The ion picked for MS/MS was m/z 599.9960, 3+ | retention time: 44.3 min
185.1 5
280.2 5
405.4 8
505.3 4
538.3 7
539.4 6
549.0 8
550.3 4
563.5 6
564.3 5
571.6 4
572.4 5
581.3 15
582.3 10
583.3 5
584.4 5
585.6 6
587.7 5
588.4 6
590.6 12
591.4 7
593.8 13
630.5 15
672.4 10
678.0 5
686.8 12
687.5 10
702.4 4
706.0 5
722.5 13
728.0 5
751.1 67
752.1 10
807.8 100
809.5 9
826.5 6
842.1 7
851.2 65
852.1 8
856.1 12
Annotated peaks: {"672.4": "y6+", "809.5": "y7+ +H", "405.4": "y7++", "505.3": "y9++ +AE", "549.0": "y10++ +S", "630.5": "y11++ +Y", "686.8": "y12++ +L", "722.5": "y13++ +A", "751.1": "y14++ +G", "807.8": "y15++ +L", "851.2": "y16++ +S", "185.1": "b2+ +PS", "702.4": "b7+", "826.5": "b16++", "280.2": "b3-H2O+"}
Peptide call: PSLGALYSAEHGLLLEK (99%)
Calculated monoisotopic mass: 1796.9672 Da | Explained intensity: 65% | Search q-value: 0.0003 | Precursor neutral mass: 1796.966 Da

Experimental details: Conditions of this sample: run type: standard; material: synthetic tryptic peptide pool. Spectra were recorded on Orbitrap Fusion ETD using CID fragmentation. MS2 resolution: low (0.5 m/z tolerance). Origin: chemical peptide synthesis.